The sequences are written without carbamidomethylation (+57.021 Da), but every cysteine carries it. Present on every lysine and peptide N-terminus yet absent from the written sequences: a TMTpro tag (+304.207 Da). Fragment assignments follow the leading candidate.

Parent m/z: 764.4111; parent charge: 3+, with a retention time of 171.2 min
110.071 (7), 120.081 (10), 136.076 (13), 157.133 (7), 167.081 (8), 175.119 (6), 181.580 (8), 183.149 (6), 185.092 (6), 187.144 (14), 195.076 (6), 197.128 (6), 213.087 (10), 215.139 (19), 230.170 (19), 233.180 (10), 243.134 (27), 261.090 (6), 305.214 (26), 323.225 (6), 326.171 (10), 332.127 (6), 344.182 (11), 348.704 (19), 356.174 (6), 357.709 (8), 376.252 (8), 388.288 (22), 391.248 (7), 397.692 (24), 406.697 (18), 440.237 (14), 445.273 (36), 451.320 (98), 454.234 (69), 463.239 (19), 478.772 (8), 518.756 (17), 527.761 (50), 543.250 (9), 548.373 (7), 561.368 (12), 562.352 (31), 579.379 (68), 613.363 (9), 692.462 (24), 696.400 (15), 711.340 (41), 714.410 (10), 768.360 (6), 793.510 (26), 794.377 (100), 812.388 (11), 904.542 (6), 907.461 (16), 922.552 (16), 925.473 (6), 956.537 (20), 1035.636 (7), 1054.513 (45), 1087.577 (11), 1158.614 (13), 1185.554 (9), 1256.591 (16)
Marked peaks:
- 187.14: internal TI-28
- 197.13: internal TI-18
- 215.14: internal TI
- 243.13: internal IE
- 261.09: internal EM
- 305.21: intact tag
- 326.17: internal TIE-18
- 332.13: internal EMA
- 344.18: internal TIE
- 376.25: b1
- 445.27: b2-98
- 451.32: y1
- 543.25: b2
- 561.37: y2-18
- 562.35: y2-17
- 579.38: y2
- 613.36: b4-98
- 692.46: y3
- 711.34: b4
- 714.41: b5-98
- 793.51: y4
- 794.38: b5-18
- 812.39: b5
- 904.54: y5-18
- 907.46: b6-18
- 922.55: y5
- 925.47: b6
- 956.54: b7-98
- 1035.64: y6
- 1054.51: b7
- 1087.58: b8-98
- 1158.61: b9-98
- 1185.55: b8
- 1256.59: b9
Peptide call: AS[Phospho]PATIEMAIETLQK
ID confidence: 0.99
Intensity explained: 64%
Source protein: Transcription factor RFX3 (RFX3, P48380)
Location: 154-168
Protein's organism: Homo sapiens
Stretches of unproven order: P3-A4

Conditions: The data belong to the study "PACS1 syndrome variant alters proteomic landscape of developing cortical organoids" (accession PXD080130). The material is from Homo sapiens. Sample conditions: material: cortical organoids. Digestion protease: trypsin. Recorded with HCD fragmentation (instrument: Orbitrap Fusion Lumos).